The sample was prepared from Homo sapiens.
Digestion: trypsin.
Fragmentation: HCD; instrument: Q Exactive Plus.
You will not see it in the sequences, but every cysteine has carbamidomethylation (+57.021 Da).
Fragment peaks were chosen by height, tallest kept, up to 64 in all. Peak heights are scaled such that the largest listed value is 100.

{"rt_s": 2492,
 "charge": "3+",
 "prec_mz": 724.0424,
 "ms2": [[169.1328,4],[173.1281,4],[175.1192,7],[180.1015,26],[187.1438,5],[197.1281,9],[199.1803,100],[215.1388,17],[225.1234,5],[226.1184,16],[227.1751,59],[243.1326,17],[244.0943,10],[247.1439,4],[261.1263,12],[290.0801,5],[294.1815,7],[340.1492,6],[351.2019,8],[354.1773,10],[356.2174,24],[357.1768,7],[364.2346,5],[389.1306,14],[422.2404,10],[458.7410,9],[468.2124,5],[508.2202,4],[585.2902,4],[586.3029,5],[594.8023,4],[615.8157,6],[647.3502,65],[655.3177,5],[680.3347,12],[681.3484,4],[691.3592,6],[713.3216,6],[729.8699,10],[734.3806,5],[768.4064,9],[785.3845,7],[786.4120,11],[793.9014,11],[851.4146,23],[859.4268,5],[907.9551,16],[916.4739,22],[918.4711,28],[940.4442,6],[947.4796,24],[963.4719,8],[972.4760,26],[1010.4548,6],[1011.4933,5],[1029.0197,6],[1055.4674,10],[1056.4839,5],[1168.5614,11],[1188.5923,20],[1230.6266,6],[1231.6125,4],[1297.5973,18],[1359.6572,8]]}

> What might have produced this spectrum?
LLELDQVEGTGRPDPQAGFK
Confidence: very high, 99%

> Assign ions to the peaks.
| m/z | ion |
|---|---|
| 294.18 | y2 |
| 351.20 | y3 |
| 422.24 | y4 |
| 647.35 | y6 |
| 859.43 | y8 |
| 1230.63 | y12 |
| 615.82 | y12 2+ |
| 1359.66 | y13 |
| 680.33 | y13 2+ |
| 729.87 | y14 2+ |
| 793.90 | y15 2+ |
| 851.41 | y16 2+ |
| 907.96 | y17 2+ |
| 972.48 | y18 2+ |
| 1029.02 | y19 2+ |
| 227.18 | b2 |
| 356.22 | b3 |
| 785.38 | y15-NH3 2+ |
| 963.47 | y18-H2O 2+ |
| 199.18 | a2 |
| 215.14 | internal-LE-CO |
| 225.12 | internal-LE-H2O |
| 226.12 | internal-PQ |
| 243.13 | internal-LE |
| 244.09 | internal-DQ |
| 354.18 | internal-PQAG |
| 357.18 | internal-LDQ |

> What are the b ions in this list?
b2 and b3.

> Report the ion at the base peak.
m/z: 199.1803 | Ion: a2 | Description: the first 2 residues (LL), charge 1+, minus CO

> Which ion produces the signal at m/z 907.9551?
You are looking at y17 2+ at m/z 907.9551, which corresponds to the last 17 residues (LDQVEGTGRPDPQAGFK), charge 2+.